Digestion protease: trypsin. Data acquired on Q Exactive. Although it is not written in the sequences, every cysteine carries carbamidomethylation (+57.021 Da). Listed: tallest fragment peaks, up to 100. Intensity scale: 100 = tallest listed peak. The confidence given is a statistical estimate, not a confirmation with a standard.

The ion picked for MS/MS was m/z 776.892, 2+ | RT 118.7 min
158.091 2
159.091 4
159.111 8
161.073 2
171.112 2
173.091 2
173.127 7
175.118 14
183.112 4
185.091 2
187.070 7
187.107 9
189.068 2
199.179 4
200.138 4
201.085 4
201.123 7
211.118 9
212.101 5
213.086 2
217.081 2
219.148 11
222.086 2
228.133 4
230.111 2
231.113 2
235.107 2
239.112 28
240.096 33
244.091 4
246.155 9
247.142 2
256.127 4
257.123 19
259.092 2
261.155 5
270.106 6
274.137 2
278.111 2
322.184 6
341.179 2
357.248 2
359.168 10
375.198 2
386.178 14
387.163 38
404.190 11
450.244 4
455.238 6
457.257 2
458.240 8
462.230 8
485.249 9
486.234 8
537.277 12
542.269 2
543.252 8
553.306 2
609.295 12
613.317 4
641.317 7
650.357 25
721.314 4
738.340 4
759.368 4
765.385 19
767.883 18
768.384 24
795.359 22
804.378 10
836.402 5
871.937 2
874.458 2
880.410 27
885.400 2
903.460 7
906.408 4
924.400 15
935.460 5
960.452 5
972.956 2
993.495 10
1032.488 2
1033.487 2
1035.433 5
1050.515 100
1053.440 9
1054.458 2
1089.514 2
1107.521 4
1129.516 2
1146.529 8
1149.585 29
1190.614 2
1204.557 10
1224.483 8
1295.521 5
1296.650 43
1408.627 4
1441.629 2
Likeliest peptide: QQFVGLDDLSQFR - 0.99
PTMs: none | Bond coverage: 11 of 12 | Residues whose order the peaks leave open: none
Explained peaks:
- 158.09: y1-NH3
- 171.11: GL internal
- 173.13: LS-CO internal
- 175.12: y1
- 183.11: LS-H2O internal
- 201.12: LS internal
- 219.15: FV-CO internal
- 239.11: b2-H2O
- 240.10: b2-NH3
- 247.14: FV internal
- 257.12: b2
- 322.18: y2
- 375.20: QFV internal
- 386.18: b3-H2O
- 387.16: b3-NH3
- 404.19: b3
- 450.24: y3
- 485.25: b4-H2O
- 486.23: b4-NH3
- 537.28: y4
- 542.27: b5-H2O
- 543.25: b5-NH3
- 650.36: y5
- 765.39: y6
- 767.88: prec-H2O++
- 768.38: prec-H2O++ 13C
- 880.41: y7
- 885.40: b8-H2O
- 993.50: y8
- 1033.49: y9-NH3
- 1050.52: y9
- 1149.59: y10
- 1296.65: y11